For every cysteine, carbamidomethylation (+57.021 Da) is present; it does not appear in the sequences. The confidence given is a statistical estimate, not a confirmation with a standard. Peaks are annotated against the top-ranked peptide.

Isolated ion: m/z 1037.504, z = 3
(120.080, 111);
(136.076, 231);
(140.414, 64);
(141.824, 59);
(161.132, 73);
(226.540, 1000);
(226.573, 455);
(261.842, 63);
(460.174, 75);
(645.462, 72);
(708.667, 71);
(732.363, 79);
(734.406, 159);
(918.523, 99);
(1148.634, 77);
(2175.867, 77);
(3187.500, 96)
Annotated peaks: y8+ (734.41); y10+ (918.52); y12+ (1148.63); Y immonium (136.08)
Assignment: KYDLVDEYMVDDAEYIMVALGSTAGTIK [60%]; or another sequence or form [40%]
Neutral mass: 3109.490 Da

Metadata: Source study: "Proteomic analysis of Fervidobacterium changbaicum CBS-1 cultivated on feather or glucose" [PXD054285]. Origin (species): Fervidobacterium changbaicum. Conditions of this sample: strain: CBS-1; genome: CP026721. The proteins had been digested by trypsin. The data come from Orbitrap Exploris 480.